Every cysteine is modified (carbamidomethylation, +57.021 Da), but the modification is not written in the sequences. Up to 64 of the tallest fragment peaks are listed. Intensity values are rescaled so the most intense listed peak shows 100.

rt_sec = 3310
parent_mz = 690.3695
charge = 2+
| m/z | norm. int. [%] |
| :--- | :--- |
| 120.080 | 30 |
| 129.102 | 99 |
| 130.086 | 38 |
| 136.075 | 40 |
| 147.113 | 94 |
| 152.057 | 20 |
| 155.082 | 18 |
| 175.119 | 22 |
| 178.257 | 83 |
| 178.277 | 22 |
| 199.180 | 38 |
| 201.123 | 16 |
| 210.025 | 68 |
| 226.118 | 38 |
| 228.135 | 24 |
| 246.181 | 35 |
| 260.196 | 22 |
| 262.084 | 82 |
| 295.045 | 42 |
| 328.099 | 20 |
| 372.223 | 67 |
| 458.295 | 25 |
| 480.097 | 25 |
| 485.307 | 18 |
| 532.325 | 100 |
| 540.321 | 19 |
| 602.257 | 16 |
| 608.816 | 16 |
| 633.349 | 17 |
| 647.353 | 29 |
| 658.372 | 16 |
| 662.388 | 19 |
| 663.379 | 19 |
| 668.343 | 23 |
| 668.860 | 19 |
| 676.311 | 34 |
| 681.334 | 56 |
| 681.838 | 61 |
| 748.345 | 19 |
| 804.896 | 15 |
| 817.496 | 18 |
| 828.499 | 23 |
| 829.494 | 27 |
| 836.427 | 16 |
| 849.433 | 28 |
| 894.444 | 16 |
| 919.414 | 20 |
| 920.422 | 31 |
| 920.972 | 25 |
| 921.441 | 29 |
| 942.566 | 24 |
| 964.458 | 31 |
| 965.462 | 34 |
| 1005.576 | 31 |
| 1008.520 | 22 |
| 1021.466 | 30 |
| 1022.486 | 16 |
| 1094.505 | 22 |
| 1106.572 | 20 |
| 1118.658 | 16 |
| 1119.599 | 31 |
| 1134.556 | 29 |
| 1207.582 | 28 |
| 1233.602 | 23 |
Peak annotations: y1 +K = 147.113 | y3 +PQ = 372.223 | y4 +I = 485.307 | y7 +GFK = 817.496 | y9 +ST = 1005.576 | y10 +L = 1118.658 | y11 2+ +M[Oxidation] = 633.349 | b2 +[Carbamyl]-AM[Oxidation] = 262.084 | b9 = 1008.520 | y1-H2O = 129.102 | y1-NH3 = 130.086 | b6-H2O = 602.257 | b11-NH3 2+ = 608.816 | parent-CH4SO 2+ = 658.372 | imm F = 120.080
Peptide matches:
- [Carbamyl]-AM[Oxidation]LSTGFKIPQK: good, 85%
- other: speculative, 15%
Modified residues: carbamylation on the N-terminus and oxidation on M2
Mass error: -2.5 ppm
Explained intensity: 28%
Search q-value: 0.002
Protein: Carbamoyl-phosphate synthase [ammonia], mitochondrial (Cps1, Q8C196)
Protein's organism: Mus musculus
Observed mass: 1378.724 Da
Order taken from the database: S4-T5, G6-K8, P10-Q11

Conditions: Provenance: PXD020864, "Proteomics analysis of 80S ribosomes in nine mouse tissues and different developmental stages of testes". The material is from Mus musculus. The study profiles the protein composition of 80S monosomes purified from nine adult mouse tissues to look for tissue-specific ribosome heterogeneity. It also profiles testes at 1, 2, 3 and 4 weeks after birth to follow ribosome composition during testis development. Experimental condition: material: liver; time: adult; extract: 80S ribosome (monosome) proteins. The protease used was trypsin. Fragmentation was carried out by HCD, with Orbitrap Fusion Lumos as the instrument.